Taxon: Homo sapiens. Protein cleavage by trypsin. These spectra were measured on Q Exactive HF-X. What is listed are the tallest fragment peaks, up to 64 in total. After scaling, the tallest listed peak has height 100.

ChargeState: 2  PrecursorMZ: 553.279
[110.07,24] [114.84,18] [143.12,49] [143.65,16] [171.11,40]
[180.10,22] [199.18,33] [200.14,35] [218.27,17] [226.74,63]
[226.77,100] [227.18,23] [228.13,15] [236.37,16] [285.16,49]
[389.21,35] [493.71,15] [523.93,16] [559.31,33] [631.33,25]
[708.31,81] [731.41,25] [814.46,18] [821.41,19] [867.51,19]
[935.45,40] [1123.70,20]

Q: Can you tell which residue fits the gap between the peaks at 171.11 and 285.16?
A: Gap 114.05: asparagine (N), residue mass 114.04.

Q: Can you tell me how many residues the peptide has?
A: Residue count: 10.

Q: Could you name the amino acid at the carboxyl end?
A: K, lysine.

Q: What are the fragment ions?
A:
389.21 → y3 +NQK
559.31 → y5 +GI
708.31 → y6 +C(+45.99)
821.41 → y7 +L
935.45 → y8 +N
171.11 → b2 +VA
285.16 → b3 +N
143.12 → a2

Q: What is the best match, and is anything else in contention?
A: VANLC(+45.99)GINQK [high]